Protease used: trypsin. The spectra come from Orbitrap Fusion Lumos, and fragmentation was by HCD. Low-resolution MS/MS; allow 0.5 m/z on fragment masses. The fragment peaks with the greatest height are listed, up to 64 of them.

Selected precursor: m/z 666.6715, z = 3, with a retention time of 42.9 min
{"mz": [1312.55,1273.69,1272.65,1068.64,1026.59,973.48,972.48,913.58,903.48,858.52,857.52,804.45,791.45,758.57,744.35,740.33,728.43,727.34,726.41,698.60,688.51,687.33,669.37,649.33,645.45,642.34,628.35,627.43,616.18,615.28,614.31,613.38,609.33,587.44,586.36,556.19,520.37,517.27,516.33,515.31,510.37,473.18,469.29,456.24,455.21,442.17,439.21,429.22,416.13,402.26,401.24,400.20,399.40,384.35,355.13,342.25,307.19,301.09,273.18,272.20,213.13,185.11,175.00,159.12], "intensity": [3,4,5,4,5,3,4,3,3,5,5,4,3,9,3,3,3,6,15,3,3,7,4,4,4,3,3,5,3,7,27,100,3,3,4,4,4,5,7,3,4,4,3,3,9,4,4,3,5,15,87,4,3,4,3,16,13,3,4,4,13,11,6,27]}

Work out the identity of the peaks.
175.00 -> y1; 401.24 -> y3; 516.33 -> y4; 613.38 -> y5; 307.19 -> y5(2+); 726.41 -> y6; 1026.59 -> y8; 213.13 -> b2; 342.25 -> b3; 455.21 -> b4; 586.36 -> b5; 687.33 -> b6; 758.57 -> b7; 857.52 -> b8; 972.48 -> b9; 1272.65 -> b11; 669.37 -> b6-18; 185.11 -> a2; 159.12 -> immonium W; 402.26 -> y3 M+1; 456.24 -> b4 M+1; 614.31 -> y5 M+1; 688.51 -> b6 M+1; 727.34 -> y6 M+1; 1273.69 -> b11 M+1

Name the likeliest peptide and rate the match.
IVELMTAVDNWIPDPER
Chance of being right: 99%

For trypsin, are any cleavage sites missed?
Missed cleavages: none.

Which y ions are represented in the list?
y1, y3, y4, y5, y6 and y8.

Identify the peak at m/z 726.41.
The signal at m/z 726.41 corresponds to y6, namely the last 6 residues (IPDPER), charge 1+.